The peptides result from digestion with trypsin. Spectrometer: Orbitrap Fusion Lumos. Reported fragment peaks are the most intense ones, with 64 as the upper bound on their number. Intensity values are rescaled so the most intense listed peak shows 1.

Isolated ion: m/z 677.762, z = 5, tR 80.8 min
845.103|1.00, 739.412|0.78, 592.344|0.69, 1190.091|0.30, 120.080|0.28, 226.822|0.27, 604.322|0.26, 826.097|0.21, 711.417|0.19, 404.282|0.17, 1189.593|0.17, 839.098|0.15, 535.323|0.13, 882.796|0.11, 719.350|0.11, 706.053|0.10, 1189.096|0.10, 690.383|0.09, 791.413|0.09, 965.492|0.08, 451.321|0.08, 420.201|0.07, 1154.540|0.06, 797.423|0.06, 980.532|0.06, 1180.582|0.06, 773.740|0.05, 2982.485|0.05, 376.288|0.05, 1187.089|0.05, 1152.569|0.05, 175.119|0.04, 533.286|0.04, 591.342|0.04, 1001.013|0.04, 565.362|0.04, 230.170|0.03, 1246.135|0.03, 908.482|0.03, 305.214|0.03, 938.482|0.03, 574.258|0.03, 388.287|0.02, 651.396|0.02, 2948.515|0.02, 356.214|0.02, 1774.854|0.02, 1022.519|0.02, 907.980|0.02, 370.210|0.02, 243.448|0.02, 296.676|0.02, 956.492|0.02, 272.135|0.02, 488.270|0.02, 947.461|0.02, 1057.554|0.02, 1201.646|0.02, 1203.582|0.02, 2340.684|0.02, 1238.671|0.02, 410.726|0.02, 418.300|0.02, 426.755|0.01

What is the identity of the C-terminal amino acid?
Residue: arginine (R).

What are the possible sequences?
[+304.2071]-VMGFIGGTSDRPAPISDK[+304.2071]EVDAIMNR
Probability correct: 99%

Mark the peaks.
175.12 y1, 420.20 y3, 533.29 y4, 604.32 y5, 719.35 y6, 947.46 y8, 690.38 y9++, 791.41 y11++, 980.53 y15++, 706.05 y16+++, 826.10 y20+++, 845.10 y21+++, 882.80 y22+++, 404.28 b1, 535.32 b2, 592.34 b3, 739.41 b4, 797.42 b13++, 272.14 y2-NH3, 376.29 a1, 711.42 a4, 120.08 immonium F, 305.21 cleaved tag

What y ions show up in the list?
y1, y3, y4, y5, y6, y8, y9, y11, y15, y16, y20, y21 and y22.

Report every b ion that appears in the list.
b1, b2, b3, b4 and b13.